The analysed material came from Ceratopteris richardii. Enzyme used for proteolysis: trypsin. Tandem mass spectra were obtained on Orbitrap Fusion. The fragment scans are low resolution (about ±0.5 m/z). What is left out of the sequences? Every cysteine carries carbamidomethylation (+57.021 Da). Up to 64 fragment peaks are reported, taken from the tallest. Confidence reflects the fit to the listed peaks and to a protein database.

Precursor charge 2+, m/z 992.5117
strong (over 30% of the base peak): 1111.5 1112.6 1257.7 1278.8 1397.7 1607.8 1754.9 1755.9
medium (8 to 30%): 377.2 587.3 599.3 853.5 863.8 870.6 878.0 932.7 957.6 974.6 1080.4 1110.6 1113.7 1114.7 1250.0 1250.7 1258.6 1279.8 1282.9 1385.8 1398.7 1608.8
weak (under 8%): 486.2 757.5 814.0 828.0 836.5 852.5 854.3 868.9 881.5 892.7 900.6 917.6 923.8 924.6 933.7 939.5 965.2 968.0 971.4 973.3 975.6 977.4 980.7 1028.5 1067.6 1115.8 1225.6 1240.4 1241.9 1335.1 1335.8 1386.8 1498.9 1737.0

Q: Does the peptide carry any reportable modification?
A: None to report.

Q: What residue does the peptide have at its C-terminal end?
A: Asparagine (N).

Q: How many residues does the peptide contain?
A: Peptide length = 18 residues.

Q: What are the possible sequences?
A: {"WADIIKPGSVNTDPIFPN": "99%"}

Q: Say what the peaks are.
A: b16 (1754.9); y12 (1257.7); b16 isotope (1755.9); b13 (1397.7); b15 (1607.8); b16²⁺ (878.0); b12 (1282.9); y13 (1385.8); y12 isotope (1258.6); b5 (599.3); b15 isotope (1608.8); b13 isotope (1398.7); y3 (377.2); y5 (587.3); a8 (853.5); y14 (1498.9); y13 isotope (1386.8); y8 (917.6); b4 (486.2); b10 (1067.6); b16-H2O (1737.0); b8 (881.5)